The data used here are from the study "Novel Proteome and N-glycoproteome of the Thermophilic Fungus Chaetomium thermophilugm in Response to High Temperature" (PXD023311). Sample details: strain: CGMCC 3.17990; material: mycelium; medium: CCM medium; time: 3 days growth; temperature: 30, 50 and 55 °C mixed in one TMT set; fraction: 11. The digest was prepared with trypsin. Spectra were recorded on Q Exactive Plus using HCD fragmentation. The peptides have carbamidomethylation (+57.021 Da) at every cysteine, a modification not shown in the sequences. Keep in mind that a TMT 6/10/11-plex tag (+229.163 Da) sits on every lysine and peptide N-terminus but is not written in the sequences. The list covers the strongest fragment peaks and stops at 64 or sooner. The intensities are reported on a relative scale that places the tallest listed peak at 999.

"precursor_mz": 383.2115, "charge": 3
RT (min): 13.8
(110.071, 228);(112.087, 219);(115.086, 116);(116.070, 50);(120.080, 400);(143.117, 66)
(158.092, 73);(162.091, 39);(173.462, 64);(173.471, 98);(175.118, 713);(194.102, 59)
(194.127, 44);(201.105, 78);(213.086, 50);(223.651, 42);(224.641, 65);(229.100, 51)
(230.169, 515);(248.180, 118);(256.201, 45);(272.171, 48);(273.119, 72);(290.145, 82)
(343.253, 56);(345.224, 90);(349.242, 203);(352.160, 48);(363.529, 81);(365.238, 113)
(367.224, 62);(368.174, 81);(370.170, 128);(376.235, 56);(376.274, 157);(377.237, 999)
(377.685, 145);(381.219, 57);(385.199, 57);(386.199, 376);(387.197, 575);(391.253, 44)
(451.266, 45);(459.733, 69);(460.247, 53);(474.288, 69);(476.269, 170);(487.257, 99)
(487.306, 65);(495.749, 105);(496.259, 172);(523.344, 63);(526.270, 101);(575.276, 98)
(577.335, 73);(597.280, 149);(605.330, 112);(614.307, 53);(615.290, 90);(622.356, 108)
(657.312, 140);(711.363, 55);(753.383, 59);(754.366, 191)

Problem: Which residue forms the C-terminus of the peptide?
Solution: Arginine (R)

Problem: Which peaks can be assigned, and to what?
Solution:
y1 +R	175.12
y2 +D	290.15
y3 +P	387.20
y3²⁺	194.10
y6²⁺ +PMR	386.20
b1 +F	377.24
b2 +P	474.29
b3 +M	605.33
b4²⁺ +R	381.22
b6²⁺ +PD	487.26
y1-NH3	158.09
y2-NH3	273.12
y3-NH3	370.17
y4-NH3	526.27
y5-NH3	657.31
y6-H2O	753.38
y6-NH3	754.37
y6-NH3²⁺	377.69
a1	349.24
a3	577.34
PM-CO internal	201.11
PD internal	213.09
PM internal	229.10
PMR internal	385.20
PMRPD internal	597.28
R-NH3 immonium	112.09
F immonium	120.08
intact tag	230.17

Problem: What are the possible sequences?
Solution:
* FPMRPDR [secure]

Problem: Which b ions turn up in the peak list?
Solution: b1, b2, b3, b4 and b6.

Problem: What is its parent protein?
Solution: NmrA-like domain-containing protein (CTHT_0072310, G0SFV9, Chaetomium thermophilum), residues 221 to 227.

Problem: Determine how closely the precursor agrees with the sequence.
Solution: From the calculated m/z, 383.2130, an error of -3.8 ppm follows.

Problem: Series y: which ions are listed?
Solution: y1, y2, y3 and y6.